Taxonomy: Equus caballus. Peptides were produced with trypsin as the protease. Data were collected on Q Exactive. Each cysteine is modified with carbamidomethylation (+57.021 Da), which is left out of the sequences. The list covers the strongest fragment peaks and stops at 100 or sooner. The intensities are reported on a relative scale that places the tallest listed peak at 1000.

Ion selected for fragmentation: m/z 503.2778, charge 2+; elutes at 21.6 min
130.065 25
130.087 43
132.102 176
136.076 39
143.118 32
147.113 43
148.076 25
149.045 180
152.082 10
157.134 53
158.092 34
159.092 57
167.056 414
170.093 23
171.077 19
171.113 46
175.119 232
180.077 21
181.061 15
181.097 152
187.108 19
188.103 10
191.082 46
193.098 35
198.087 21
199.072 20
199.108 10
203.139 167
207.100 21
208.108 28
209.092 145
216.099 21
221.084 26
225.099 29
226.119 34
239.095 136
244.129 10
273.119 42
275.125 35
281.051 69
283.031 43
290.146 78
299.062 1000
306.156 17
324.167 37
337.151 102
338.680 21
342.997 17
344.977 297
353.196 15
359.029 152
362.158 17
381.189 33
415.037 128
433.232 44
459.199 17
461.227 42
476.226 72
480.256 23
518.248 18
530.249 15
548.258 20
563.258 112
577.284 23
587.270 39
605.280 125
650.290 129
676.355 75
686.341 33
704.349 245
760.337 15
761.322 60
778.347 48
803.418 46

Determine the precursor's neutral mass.
By the relation M = (m/z − 1.00728) × 2, M is 1004.541 Da.

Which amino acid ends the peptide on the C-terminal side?
Leucine or isoleucine (L/I).

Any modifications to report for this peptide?
No modification to report.

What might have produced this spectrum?
1. VSHHSGVVAL | 0.99

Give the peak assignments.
{"132.102": "y1", "203.139": "y2", "187.108": "b2", "324.167": "b3", "461.227": "b4", "548.258": "b5", "605.280": "b6", "704.349": "b7", "803.418": "b8", "306.156": "b3-H2O", "530.249": "b5-H2O", "587.270": "b6-H2O", "686.341": "b7-H2O", "433.232": "a4", "577.284": "a6", "676.355": "a7"}